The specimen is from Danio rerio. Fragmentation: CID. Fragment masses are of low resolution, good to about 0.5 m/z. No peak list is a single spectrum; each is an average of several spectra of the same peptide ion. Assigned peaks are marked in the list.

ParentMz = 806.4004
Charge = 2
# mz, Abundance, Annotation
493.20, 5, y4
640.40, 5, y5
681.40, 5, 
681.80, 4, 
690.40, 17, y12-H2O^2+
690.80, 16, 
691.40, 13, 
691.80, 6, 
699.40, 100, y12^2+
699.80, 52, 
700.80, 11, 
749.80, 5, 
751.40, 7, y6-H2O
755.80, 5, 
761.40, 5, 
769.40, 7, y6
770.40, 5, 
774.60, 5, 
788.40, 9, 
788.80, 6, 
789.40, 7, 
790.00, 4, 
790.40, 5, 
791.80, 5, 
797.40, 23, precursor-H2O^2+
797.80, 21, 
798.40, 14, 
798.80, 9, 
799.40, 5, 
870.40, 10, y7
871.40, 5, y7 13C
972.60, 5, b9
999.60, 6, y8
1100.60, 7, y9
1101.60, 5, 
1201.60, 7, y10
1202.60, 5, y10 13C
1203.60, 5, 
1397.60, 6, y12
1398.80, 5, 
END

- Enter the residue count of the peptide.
  14 residues.

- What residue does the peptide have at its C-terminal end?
  Lysine [K].

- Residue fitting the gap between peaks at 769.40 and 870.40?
  Spacing 101.00 -> threonine (T), residue mass 101.05.

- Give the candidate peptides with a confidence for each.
  #1 ITPVTTETEFNTMK [secure]

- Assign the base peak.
  Ion: y12^2+. m/z: 699.40. Corresponds to the last 12 residues (PVTTETEFNTMK), charge 2+.